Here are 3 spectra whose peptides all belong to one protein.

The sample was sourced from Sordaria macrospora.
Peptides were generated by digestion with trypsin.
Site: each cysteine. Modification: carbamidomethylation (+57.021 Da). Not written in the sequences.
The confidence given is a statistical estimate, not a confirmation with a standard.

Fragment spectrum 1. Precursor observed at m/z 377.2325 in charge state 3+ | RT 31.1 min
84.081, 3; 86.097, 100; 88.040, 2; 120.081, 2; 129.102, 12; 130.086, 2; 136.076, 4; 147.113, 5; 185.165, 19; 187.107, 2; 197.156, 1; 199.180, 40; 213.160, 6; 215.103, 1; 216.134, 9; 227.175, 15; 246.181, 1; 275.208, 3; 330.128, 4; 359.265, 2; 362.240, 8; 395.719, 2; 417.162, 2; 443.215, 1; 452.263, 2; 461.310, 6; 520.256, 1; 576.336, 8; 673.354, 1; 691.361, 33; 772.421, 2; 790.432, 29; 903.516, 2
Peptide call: ILIVDDVSKK (high)
Marked peaks: 147.11 [y1], 275.21 [y2], 362.24 [y3], 461.31 [y4], 576.34 [y5], 691.36 [y6], 790.43 [y7], 395.72 [y7++], 903.52 [y8], 452.26 [y8++], 227.18 [b2], 129.10 [y1-H2O], 130.09 [y1-NH3], 673.35 [y6-H2O], 772.42 [y7-H2O], 199.18 [a2], 185.17 [int. IV-CO], 187.11 [int. VS], 213.16 [int. IV], 215.10 [int. VD], 216.13 [int. SK], 330.13 [int. VDD], 417.16 [int. DDVS], 443.22 [int. IVDD], 84.08 [immonium K-NH3], 86.10 [immonium L/I], 88.04 [immonium D]

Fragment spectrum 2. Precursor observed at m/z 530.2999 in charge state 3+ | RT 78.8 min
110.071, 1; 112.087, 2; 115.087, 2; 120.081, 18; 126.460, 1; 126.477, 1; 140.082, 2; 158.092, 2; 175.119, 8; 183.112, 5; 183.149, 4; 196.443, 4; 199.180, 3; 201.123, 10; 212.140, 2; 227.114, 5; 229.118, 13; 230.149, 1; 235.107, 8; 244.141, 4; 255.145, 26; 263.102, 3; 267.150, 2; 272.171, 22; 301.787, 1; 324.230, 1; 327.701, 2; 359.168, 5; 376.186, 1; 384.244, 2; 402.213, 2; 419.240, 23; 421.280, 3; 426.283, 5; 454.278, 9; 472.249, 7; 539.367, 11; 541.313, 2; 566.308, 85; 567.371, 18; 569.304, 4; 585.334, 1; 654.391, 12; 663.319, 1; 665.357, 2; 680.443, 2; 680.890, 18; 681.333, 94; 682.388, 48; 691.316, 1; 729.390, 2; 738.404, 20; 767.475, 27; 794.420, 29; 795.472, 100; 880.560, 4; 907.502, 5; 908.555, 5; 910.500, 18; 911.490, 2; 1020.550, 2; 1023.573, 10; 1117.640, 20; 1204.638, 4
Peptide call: IDSRPLLIDFFPR (high)
Marked peaks: 175.12 [y1], 272.17 [y2], 419.24 [y3], 566.31 [y4], 681.33 [y5], 794.42 [y6], 907.50 [y7], 1117.64 [y9], 680.89 [y11++], 738.40 [y12++], 229.12 [b2], 472.25 [b4], 569.30 [b5], 682.39 [b6], 795.47 [b7], 908.56 [b8], 1023.57 [b9], 158.09 [y1-NH3], 255.15 [y2-NH3], 402.21 [y3-NH3], 663.32 [y5-H2O], 665.36 [b6-NH3], 201.12 [a2], 654.39 [a6], 767.48 [a7], 880.56 [a8], 235.11 [int. DF-CO], 244.14 [int. SR], 263.10 [int. DF], 324.23 [int. PLL], 359.17 [int. DSR], 376.19 [int. IDF], 454.28 [int. SRPL], 112.09 [immonium R-NH3], 120.08 [immonium F]

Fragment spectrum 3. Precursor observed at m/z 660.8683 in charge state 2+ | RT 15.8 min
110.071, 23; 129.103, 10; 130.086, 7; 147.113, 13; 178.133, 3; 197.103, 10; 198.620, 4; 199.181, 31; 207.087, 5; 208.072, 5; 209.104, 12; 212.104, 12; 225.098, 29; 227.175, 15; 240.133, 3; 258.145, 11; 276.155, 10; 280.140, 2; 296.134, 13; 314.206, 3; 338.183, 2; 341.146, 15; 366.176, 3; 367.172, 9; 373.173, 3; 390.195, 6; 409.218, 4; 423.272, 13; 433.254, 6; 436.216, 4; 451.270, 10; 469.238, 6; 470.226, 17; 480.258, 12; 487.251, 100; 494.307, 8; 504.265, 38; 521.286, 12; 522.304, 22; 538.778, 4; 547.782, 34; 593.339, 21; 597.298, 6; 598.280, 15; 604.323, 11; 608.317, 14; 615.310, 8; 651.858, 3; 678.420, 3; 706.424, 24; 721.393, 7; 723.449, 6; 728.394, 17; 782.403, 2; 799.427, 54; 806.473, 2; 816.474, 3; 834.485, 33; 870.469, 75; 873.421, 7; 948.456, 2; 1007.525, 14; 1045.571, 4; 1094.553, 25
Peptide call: LLSHAALQPNEK (high)
Marked peaks: 147.11 [y1], 276.16 [y2], 390.20 [y3], 487.25 [y4], 615.31 [y5], 728.39 [y6], 799.43 [y7], 870.47 [y8], 1007.53 [y9], 504.27 [y9++], 1094.55 [y10], 547.78 [y10++], 604.32 [y11++], 227.18 [b2], 314.21 [b3], 451.27 [b4], 522.30 [b5], 593.34 [b6], 706.42 [b7], 834.49 [b8], 1045.57 [b10], 129.10 [y1-H2O], 130.09 [y1-NH3], 258.15 [y2-H2O], 373.17 [y3-NH3], 469.24 [y4-H2O], 470.23 [y4-NH3], 597.30 [y5-H2O], 598.28 [y5-NH3], 782.40 [y7-NH3], 538.78 [y10-H2O++], 433.25 [b4-H2O], 816.47 [b8-H2O], 199.18 [a2], 423.27 [a4], 494.31 [a5], 651.86 [p-H2O++], 197.10 [int. SH-CO], 207.09 [int. SH-H2O], 209.10 [int. HA], 212.10 [int. PN], 225.10 [int. SH], 280.14 [int. HAA], 296.13 [int. SHA], 338.18 [int. LSH], 341.15 [int. PNE], 367.17 [int. SHAA], 409.22 [int. LSHA], 110.07 [immonium H]

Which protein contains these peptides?
Uncharacterized protein (SMACR_00908, A0A8S8ZPY0).

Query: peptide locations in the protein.
ILIVDDVSKK (29-38), IDSRPLLIDFFPR (121-133), LLSHAALQPNEK (434-445).

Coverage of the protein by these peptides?
35 of the 702 residues, or 5%.